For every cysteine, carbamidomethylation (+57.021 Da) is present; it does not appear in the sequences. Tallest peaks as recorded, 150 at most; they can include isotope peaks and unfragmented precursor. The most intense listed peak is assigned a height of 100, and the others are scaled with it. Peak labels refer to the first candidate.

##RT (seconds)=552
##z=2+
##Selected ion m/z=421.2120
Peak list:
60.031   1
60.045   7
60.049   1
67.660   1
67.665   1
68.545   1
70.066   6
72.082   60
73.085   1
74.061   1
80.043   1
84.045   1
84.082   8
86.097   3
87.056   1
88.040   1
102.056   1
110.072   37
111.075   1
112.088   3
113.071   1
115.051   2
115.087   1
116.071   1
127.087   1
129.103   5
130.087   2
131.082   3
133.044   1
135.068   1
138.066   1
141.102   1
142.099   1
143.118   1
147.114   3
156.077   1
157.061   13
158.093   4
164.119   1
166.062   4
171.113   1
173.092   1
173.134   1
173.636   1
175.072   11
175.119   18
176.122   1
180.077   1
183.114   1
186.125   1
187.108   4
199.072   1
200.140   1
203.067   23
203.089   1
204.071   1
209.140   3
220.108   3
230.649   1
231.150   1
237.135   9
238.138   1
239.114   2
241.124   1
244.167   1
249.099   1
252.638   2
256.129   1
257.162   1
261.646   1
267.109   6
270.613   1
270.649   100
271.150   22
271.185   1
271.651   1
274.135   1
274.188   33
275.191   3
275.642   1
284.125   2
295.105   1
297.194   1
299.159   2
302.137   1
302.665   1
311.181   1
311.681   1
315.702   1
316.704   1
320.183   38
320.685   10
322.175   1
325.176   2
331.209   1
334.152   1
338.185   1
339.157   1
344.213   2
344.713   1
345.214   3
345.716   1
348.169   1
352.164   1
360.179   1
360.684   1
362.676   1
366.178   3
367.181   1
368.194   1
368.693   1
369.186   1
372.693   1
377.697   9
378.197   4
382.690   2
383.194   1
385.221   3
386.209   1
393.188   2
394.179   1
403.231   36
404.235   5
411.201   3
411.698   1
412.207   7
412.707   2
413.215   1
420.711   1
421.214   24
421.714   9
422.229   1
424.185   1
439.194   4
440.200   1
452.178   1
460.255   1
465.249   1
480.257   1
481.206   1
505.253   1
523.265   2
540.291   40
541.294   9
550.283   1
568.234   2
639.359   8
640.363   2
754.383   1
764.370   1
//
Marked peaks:
- 175.119: y1+ +R
- 274.188: y2+ +V
- 403.231: y3+ +E
- 540.291: y4+ +H
- 270.649: y4++
- 639.359: y5+ +V
- 320.183: y5++
- 754.383: y6+ +D
- 377.697: y6++
- 203.067: b2+ +SD
- 302.137: b3+ +V
- 439.194: b4+ +H
- 568.234: b5+ +E
- 158.093: y1-NH3+
- 257.162: y2-NH3+
- 385.221: y3-H2O+
- 523.265: y4-NH3+
- 261.646: y4-H2O++
- 311.181: y5-H2O++
- 368.693: y6-H2O++
- 369.186: y6-NH3++
- 284.125: b3-H2O+
- 60.045: a1+
- 175.072: a2+
- 411.201: a4+
- 412.207: precursor-H2O++
- 421.214: precursor++
- 209.140: internal-VH-CO
- 237.135: internal-VH
- 239.114: internal-HE-CO
- 249.099: internal-HE-H2O
- 267.109: internal-HE
- 348.169: internal-VHE-H2O
- 352.164: internal-DVH
- 366.178: internal-VHE
- 465.249: internal-VHEV
- 481.206: internal-DVHE
- 72.082: imm V
- 84.045: imm E-H2O
- 88.040: imm D
- 102.056: imm E
- 110.072: imm H
- 112.088: imm R-NH3
- 73.085: imm V 13C
- 111.075: imm H 13C
- 176.122: y1+ 13C
- 204.071: b2+ 13C
- 238.138: internal-VH 13C
- 271.150: y4++ 13C
- 271.651: y4++ 13C2
- 275.191: y2+ 13C
- 311.681: y5-H2O++ 13C
- 320.685: y5++ 13C
- 367.181: internal-VHE 13C
- 378.197: y6++ 13C
- 404.235: y3+ 13C
- 412.707: precursor-H2O++ 13C
- 421.714: precursor++ 13C
- 440.200: b4+ 13C
- 541.294: y4+ 13C
- 640.363: y5+ 13C
Rank 1: SDVHEVR 99%
Modified residues: none
Chemical formula: C34H56N12O13
Calculated monoisotopic mass: 840.4090 Da
Backbone bonds with an ion: 6 of 6
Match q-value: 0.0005
Neutral mass: 840.409 Da
Termini: one end was not made by the enzyme

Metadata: Source organism: Homo sapiens. The sample: time: 1 h; method: label-free. Proteolysis: trypsin. Note that fragmentation was by HCD.